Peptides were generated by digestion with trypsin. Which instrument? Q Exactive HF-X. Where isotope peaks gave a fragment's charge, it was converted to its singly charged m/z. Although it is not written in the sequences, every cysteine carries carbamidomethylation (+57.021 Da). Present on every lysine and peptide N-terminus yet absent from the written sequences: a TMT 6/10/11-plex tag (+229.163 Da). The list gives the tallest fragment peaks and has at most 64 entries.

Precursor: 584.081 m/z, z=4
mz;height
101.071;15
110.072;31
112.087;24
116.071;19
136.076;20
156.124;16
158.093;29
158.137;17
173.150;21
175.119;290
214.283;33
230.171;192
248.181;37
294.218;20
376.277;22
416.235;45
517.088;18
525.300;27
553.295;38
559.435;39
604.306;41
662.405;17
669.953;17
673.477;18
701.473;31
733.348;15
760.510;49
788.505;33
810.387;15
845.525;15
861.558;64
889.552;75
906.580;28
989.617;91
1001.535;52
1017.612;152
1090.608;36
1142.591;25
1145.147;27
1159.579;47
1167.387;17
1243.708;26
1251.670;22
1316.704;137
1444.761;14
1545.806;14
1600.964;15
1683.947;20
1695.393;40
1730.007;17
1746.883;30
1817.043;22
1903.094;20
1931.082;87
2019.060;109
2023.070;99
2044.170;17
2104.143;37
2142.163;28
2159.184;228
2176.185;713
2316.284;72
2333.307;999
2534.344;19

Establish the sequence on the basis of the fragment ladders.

The precursor m/z of 584.081 at charge 4+ translates to a neutral mass of 2332.295 Da.

Beginning at water plus a proton (19.018), read the y ions from the C-terminus:
y1 175.119: +156.101 = R
y ion 604.306: +429.187 = residues not identified by this step
y ion 733.348: +129.042 = E
y ion 1090.608: +357.260 = K(+229.16)
y ion 1316.704: +226.096 = perhaps E + P (order unknown)
y ion 1444.761: +128.057 = Q
y ion 1545.806: +101.045 = T
y ion 1746.883: +201.077 = perhaps N + S (order unknown)
Step from the final y ion to the whole peptide (MH+): 586.42 = K(+229.16) with the terminal +229.16

The b-ion series, read from the N-terminus, with a start of 1.007 (one proton):
b2 701.473: +700.466 = perhaps K(+229.16) + N, after taking off the terminal +229.16 (order unknown)
b3 788.505: +87.032 = S
b4 889.552: +101.047 = T
b5 1017.612: +128.060 = Q
b7 1243.708: +226.096 = perhaps E + P (order unknown)
b8 1600.964: +357.256 = K(+229.16)
b9 1730.007: +129.043 = E
b10 1817.043: +87.036 = S
b11 1931.082: +114.039 = N
b12 2044.170: +113.088 = L/I
b13 2159.184: +115.014 = D
Interval from the last b ion to the full peptide (MH+ less H2O): 156.11 = R

Between the cleavages of b 701.473 and y 1746.883, by the precursor mass: 114.05 = N

That gives KNSTQ[226.096 Da]KESNLDR; these steps do not settle the rest. L is written for L/I.

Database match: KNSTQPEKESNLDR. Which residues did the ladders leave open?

PE accounts for the 226.096 gap (calc. 226.095).
Whole peptide: calculated 2332.296 Da, measured 2332.295.

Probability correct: 0.99
Interpreted peaks: 101.071 imm Q; 112.087 imm R-NH3; 158.093 y1-NH3; 175.119 y1; 230.171 cleaved tag; 294.218 b1++; 559.435 a1; 604.306 y5; 673.477 a2; 701.473 b2; 733.348 y6; 760.510 a3; 788.505 b3; 861.558 a4; 889.552 b4; 989.617 a5; 1017.612 b5; 1090.608 y7; 1243.708 b7; 1316.704 y9; 1444.761 y10; 1545.806 y11; 1600.964 b8; 1730.007 b9; 1746.883 y13; 1817.043 b10; 1903.094 a11; 1931.082 b11; 2044.170 b12; 2142.163 b13-NH3; 2159.184 b13; 2333.307 parent